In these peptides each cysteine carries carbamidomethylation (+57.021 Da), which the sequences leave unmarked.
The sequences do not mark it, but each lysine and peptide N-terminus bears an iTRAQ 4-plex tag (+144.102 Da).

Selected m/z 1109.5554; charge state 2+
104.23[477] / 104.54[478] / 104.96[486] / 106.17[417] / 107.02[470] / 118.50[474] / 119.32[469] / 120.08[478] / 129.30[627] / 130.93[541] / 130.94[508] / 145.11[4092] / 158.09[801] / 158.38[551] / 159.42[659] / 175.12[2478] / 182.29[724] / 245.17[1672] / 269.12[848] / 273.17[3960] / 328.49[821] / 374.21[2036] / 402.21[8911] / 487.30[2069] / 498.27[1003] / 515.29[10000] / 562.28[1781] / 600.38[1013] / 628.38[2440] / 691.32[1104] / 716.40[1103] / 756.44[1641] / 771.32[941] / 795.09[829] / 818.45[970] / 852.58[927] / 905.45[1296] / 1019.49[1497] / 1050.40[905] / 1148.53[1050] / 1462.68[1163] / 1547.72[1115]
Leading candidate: QELIQQWENTIEQMQR [99%]
Mods: only the fixed ones
Monoisotopic mass: 2217.0970 Da
Intensity explained: 76%
Protein match: Coiled-coil domain-containing protein 39 (Ccdc39, Q9D5Y1)
Observed mass: 2217.096 Da
Stretches of unproven order: Q6-W7, T10-I11, Q13-Q15
Identified fragments:
515.29 b3
402.21 b2
145.11 cleaved tag
273.17 b1
175.12 y1
628.38 b4
487.30 a3
374.21 a2
562.28 y4
245.17 a1
756.44 b5
1019.49 y8
905.45 y7
1462.68 y11
691.32 y5
1148.53 y9
600.38 a4
498.27 b3-NH3
158.09 y1-NH3

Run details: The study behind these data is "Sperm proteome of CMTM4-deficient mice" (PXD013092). This one is from Mus musculus. Cleaved with trypsin. The measurements were made on Q Exactive.